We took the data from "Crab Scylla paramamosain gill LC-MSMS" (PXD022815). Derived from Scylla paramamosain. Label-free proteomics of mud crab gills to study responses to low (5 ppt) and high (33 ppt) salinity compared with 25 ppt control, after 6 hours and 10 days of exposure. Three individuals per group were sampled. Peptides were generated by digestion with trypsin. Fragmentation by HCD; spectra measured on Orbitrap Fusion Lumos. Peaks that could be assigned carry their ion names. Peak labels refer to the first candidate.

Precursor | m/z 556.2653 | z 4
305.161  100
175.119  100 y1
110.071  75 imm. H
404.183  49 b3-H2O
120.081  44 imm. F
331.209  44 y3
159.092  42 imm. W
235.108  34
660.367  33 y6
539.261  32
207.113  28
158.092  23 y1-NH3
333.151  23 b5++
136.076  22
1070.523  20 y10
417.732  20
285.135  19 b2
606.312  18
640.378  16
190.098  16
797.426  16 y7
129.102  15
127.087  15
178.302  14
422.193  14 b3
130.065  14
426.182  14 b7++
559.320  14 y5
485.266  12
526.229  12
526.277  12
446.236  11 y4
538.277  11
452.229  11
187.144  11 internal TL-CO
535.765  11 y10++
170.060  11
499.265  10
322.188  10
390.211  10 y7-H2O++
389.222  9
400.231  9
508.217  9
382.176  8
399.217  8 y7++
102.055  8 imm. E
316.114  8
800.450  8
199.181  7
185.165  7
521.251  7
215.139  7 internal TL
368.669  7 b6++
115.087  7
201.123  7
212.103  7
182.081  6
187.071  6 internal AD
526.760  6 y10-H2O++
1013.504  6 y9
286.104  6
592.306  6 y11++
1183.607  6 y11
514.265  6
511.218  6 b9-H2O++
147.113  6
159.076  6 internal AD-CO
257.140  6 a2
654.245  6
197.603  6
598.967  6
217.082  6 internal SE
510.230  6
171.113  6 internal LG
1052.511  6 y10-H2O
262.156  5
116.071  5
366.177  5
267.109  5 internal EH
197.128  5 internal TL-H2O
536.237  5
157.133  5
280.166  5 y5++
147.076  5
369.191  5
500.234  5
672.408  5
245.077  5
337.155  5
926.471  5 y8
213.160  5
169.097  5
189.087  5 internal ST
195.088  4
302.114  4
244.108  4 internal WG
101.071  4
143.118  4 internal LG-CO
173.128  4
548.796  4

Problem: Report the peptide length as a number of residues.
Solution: It has 20 residues.

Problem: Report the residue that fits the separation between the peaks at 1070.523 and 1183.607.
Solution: Taking the difference yields 113.084, in agreement with leucine or isoleucine (L/I), residue mass 113.084.

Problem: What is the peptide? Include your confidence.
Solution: HFHWGADSTLGSEHTIDGVR
Confidence: almost certain, 99%

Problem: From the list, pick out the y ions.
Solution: y1, y3, y4, y5, y6, y7, y8, y9, y10 and y11.